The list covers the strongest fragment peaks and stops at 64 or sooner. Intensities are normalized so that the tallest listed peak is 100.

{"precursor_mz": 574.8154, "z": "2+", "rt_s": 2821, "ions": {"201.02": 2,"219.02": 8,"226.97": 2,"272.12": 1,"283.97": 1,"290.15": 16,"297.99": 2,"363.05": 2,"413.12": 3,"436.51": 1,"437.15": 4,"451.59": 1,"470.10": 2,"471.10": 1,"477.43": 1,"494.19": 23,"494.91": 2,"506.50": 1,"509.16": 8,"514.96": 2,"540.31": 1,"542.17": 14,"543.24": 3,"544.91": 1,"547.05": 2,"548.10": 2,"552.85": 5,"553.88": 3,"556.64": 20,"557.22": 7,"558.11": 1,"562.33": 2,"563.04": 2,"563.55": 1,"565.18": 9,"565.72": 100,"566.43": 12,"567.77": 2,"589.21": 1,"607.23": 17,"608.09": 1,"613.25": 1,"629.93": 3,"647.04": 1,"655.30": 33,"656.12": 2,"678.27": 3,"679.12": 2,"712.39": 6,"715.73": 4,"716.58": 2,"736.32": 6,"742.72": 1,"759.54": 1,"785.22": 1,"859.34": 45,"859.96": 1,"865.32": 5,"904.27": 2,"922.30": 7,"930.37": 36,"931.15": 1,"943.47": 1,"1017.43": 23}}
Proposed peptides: {"ILGEELGFASL": 0.99}
PTMs: none
Molecular formula: C53H85N11O17
Precursor error: +3.3 ppm
Source protein: Apolipoprotein B-100 (APOB, P04114)
Residues: 779-789
Peptide ends: one end was not made by the enzyme
Residues the ladder does not order: none
Peak annotations:
219.02: y2
226.97: b2
290.15: y3
413.12: b4
437.15: y4
494.19: y5
542.17: b5
543.24: b5 iso1
565.72: parent-H2O²⁺
607.23: y6
608.09: y6 iso1
655.30: b6
656.12: b6 iso1
712.39: b7
736.32: y7
859.34: b8
865.32: y8
904.27: y9-H2O
922.30: y9
930.37: b9
1017.43: b10

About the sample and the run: Species: Homo sapiens. The peptides result from digestion with trypsin. Mass spectrometer: LTQ Orbitrap Velos. Fragment tolerance: 0.5 m/z.